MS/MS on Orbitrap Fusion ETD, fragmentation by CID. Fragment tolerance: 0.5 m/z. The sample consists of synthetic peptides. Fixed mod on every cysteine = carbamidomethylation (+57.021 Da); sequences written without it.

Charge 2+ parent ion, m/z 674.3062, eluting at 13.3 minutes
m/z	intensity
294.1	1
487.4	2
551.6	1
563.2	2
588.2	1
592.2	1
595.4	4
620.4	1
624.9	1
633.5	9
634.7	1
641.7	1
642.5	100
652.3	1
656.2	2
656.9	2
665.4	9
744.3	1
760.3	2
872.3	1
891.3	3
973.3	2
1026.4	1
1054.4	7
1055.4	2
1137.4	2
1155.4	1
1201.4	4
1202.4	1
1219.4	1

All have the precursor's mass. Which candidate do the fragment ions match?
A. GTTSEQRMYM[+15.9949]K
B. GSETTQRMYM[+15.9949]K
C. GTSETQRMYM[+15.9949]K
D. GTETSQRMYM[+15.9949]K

C, that is, GTSETQRMYM[+15.9949]K. Totals of matched b and y ions: 9 for A, 10 for B, 12 for C and 9 for D.

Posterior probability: 0.99
Identified fragments:
* 294.1 = y2
* 595.4 = y9(2+)
* 665.4 = precursor-18(2+)
* 760.3 = b7
* 891.3 = b8
* 973.3 = y7
* 1054.4 = b9
* 1055.4 = b9 M+1
* 1201.4 = b10
* 1202.4 = b10 M+1